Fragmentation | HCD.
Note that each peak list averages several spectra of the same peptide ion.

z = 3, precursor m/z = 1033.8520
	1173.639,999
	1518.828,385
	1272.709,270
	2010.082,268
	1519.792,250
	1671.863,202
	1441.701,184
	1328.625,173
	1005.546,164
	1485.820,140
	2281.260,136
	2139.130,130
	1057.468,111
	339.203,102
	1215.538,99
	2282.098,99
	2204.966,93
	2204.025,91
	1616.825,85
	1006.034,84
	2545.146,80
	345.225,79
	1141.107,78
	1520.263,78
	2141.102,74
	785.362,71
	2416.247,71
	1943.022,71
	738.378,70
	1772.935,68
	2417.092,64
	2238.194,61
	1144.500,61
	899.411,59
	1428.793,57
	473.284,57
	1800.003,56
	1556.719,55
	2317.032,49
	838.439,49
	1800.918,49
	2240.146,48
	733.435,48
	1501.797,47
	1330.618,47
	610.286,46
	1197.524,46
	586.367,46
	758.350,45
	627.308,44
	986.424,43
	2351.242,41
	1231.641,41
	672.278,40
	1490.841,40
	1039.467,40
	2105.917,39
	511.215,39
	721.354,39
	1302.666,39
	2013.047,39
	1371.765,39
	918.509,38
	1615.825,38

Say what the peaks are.
345.225 y3 | 473.284 y4 | 586.367 y5 | 733.435 y6 | 918.509 y8 | 1005.546 y9 | 1173.639 y11 | 1272.709 y12 | 1371.765 y13 | 1428.793 y14 | 1485.820 y15 | 1671.863 y17 | 2010.082 y20 | 2139.130 y21 | 2238.194 y22 | 339.203 int. PIQ

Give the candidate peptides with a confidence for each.
DDSTC[Carbamidomethyl]AVIVEPIQGEGGVVPASNAFLQGLR
Est. probability: 99%